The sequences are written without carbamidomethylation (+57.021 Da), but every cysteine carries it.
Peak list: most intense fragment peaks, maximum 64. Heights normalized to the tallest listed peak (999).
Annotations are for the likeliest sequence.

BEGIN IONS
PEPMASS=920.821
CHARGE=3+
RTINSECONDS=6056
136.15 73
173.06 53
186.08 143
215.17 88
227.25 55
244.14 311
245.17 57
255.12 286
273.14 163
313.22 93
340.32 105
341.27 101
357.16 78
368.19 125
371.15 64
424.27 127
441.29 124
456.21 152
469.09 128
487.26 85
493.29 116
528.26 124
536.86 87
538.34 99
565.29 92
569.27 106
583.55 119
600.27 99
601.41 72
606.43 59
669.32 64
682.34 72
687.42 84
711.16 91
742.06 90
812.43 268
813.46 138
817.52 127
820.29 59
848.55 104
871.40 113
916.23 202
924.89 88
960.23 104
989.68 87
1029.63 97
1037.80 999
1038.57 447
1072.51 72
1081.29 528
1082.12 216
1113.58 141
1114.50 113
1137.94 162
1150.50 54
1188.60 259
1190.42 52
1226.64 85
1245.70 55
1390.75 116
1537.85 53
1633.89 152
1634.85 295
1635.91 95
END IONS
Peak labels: y19^2 at 1037.80, y20^2 or b21^2 at 1081.29, y2 at 244.14, b3-H2O at 255.12, y7 at 812.43, y22^2 at 1188.60, b3 at 273.14, y21^2 at 1137.94, y14 at 1633.89, b2 at 186.08, y10 at 1113.58, y14^2 at 817.52, b4-H2O at 368.19, y10 M+1 at 1114.50, y5 or b6 at 600.27, y16^2 at 924.89, b5 at 487.26, y11 at 1226.64, b7 at 687.42, y3 at 357.16, immonium Y at 136.15, b7-H2O at 669.32, y2-NH3 at 227.25
Possible identities:
1. ANSITLSPGASQPFYITSLPDDKIPK [confident]
Formula: C125H198N30O40
Explained intensity: 49%
Protein: Tripeptidyl-peptidase 2 (tpp2, R4GDQ0)
Position in protein: 937-962

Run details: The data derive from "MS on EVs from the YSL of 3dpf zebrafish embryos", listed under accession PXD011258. The specimen is from Danio rerio. Embryos dissociated with collagenase I; exosomes isolated from supernatant by ultracentrifugation; GFP-trap enrichment; nanoLC C18 100 min gradient on Orbitrap Fusion, HCD with ion trap MS2. Recorded for this sample: material: extracellular vesicles. Digest: trypsin. Acquired on LTQ Orbitrap with HCD. MS2 resolution: low (0.5 m/z tolerance).